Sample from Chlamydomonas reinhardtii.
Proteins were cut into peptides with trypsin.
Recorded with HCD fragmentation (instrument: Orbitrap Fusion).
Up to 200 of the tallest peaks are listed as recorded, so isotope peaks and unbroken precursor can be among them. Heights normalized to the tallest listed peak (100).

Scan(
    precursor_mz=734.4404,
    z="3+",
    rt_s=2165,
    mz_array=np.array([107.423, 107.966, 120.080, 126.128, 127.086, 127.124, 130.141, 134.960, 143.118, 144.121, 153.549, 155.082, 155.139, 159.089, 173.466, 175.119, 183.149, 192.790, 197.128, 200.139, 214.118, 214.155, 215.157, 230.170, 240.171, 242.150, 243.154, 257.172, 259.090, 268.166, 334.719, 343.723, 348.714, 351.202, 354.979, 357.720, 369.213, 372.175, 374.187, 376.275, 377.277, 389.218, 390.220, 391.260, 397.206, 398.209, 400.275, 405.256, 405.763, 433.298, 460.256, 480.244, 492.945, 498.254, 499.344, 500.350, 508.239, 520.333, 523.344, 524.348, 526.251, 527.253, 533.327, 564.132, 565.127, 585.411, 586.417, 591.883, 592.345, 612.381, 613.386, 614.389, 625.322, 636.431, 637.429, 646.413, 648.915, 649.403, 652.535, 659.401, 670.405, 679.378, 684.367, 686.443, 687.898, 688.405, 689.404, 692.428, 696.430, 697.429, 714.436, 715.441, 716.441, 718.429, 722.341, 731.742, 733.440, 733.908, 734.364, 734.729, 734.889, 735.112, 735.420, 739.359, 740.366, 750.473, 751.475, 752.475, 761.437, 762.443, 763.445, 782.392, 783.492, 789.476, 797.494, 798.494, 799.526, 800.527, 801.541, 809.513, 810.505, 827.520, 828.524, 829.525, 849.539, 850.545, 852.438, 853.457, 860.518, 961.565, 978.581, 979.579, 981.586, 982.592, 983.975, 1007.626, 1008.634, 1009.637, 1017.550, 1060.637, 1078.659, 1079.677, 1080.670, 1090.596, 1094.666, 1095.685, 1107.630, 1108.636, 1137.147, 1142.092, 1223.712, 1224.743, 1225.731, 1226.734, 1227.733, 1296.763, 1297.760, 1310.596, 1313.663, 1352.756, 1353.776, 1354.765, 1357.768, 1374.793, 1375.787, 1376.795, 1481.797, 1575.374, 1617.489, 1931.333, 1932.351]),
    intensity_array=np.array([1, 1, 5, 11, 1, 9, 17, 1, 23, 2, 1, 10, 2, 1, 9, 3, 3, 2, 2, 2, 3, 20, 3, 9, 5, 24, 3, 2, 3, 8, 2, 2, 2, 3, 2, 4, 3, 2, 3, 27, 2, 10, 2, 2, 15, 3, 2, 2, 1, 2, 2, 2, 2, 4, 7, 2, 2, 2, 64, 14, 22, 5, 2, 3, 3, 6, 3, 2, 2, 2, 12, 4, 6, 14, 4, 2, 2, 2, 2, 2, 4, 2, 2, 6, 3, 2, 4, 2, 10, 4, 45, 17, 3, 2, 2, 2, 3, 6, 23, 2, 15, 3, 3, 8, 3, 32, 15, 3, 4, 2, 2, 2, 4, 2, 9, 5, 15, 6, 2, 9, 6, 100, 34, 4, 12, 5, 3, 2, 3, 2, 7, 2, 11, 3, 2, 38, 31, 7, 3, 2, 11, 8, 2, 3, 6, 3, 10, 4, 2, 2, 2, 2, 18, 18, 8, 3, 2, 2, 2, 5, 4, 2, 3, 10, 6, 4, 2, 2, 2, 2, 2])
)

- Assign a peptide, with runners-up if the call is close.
  [TMT6plex]-LGVNTIPGIEEVNIFK[TMT6plex]
Conf.: very high

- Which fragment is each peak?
  immonium F (120.080) | reporter (126.128) | int. PG-CO (127.086) | reporter (127.124) | reporter (130.141) | int. PG (155.082) | int. VN (214.118) | intact tag (230.170) | int. EE (259.090) | int. IPG (268.166) | int. TIPG (369.213) | int. IEE (372.175) | y1 (376.275) | y1 isotope (377.277) | int. PGIE (397.206) | int. PGIE isotope (398.209) | b2 (400.275) | b3 (499.344) | b3 isotope (500.350) | y2 (523.344) | y2 isotope (524.348) | int. PGIEE (526.251) | int. PGIEE isotope (527.253) | b4 (613.386) | b4 isotope (614.389) | int. PGIEEV (625.322) | y3 (636.431) | y3 isotope (637.429) | y10-NH3++ (679.378) | a5 (686.443) | y10++ (687.898) | y10++ isotope (688.405) | b5-H2O (696.430) | b5-H2O isotope (697.429) | b5 (714.436) | b5 isotope (715.441) | b5 2nd isotope (716.441) | y4 (750.473) | y4 isotope (751.475) | y4 2nd isotope (752.475) | a6 (799.526) | a6 isotope (800.527) | b6-H2O (809.513) | b6-NH3 (810.505) | b6 (827.520) | b6 isotope (828.524) | b6 2nd isotope (829.525) | y5 (849.539) | y5 isotope (850.545) | y6-NH3 (961.565) | y6 (978.581) | y6 isotope (979.579) | b8 (981.586) | b8 isotope (982.592) | y7-NH3 (1090.596) | b9 (1094.666) | y7 (1107.630) | y7 isotope (1108.636) | b10 (1223.712) | b11 (1352.756) | y10-NH3 (1357.768) | y10 (1374.793) | y10 isotope (1375.787) | y10 2nd isotope (1376.795)

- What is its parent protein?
  Nascent polypeptide-associated complex subunit beta (CHLRE_03g213537v5, A8JBX6), residues 46 to 61.